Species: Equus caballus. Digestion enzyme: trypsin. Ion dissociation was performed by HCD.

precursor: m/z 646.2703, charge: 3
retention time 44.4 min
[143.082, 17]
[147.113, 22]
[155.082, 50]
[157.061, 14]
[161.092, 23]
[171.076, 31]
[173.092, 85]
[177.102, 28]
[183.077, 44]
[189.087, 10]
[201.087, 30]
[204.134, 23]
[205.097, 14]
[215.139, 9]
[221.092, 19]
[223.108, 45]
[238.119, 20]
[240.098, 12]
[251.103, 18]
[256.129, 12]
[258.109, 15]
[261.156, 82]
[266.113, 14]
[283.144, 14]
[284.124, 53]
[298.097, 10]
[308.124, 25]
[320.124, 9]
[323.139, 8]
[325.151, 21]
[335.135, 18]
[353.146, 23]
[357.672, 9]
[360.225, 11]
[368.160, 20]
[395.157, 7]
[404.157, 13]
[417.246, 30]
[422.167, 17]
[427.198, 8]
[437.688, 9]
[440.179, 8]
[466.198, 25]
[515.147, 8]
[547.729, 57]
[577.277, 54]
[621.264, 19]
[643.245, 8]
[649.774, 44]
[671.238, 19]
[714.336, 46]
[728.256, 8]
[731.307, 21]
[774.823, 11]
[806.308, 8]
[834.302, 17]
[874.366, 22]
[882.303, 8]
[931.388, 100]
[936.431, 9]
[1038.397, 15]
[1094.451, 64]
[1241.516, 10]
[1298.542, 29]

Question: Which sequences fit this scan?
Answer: EATSSYGFYGC[Carbamidomethyl]HC[Carbamidomethyl]GVGGK
Confidence: 99%
Competing matches: none found

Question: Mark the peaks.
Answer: {"y_9": 931.39, "a_2": 173.09, "y_3": 261.16, "y_10": 1094.45, "y_10 2+": 547.73, "y_6": 577.28, "b_3-H2O": 284.12, "y_7": 714.34, "int(SY-CO)": 223.11, "y_12 2+": 649.77, "b_2-H2O": 183.08, "int(TS-H2O)": 171.08, "y_5": 417.25, "b_2": 201.09, "y_12": 1298.54, "int(GF-CO)": 177.10, "int(SYG)": 308.12, "y_9 2+": 466.20, "int(TS-CO)": 161.09, "y_2": 204.13, "y_8": 874.37, "y_1": 147.11, "y_13 2+": 731.31, "int(YGF)": 368.16, "int(YG)": 221.09, "y_11 2+": 621.26, "int(SY)": 251.10, "int(GF)": 205.10, "y_14 2+": 774.82, "y_4": 360.23, "y_11": 1241.52, "int(C[Carbamidomethyl]H)": 298.10, "int(TS)": 189.09, "y_7 2+": 357.67, "y_8 2+": 437.69, "int(GC[Carbamidomethyl]HC[Carbamidomethyl])": 515.15, "int(SSYG)": 395.16}